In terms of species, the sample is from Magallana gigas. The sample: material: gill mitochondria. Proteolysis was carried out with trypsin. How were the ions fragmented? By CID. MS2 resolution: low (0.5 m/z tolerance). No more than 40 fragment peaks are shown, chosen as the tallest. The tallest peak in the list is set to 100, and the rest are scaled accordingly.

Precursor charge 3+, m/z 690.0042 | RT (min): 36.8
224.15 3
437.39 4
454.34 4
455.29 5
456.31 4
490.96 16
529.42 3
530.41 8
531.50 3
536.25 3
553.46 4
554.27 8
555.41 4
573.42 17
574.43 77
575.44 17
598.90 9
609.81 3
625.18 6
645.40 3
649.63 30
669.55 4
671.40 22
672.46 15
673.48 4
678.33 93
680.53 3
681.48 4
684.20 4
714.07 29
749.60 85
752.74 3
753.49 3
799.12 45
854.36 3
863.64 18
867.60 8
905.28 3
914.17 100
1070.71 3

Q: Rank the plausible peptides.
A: {"QLTEVAETSENRYTEAAR": "very high, 99%"}

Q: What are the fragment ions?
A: 454.34 -> b4-H2O; 455.29 -> b4-NH3; 490.96 -> y8^2+; 529.42 -> y5-H2O; 554.27 -> b5-NH3; 598.90 -> y10^2+; 609.81 -> y16^3+; 649.63 -> y11^2+; 684.20 -> precursor-H2O^3+; 714.07 -> y12^2+; 749.60 -> y13^2+; 799.12 -> y14^2+; 863.64 -> y15^2+; 867.60 -> b15-H2O^2+; 914.17 -> y16^2+

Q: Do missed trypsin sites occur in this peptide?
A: Yes; the enzyme missed 1, after R12.

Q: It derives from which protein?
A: Tropomyosin (A0A8W8HLG1), residues 116 to 133.

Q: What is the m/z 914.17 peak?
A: The signal at m/z 914.17 is annotated y16^2+: the last 16 residues (TEVAETSENRYTEAAR), charge 2+.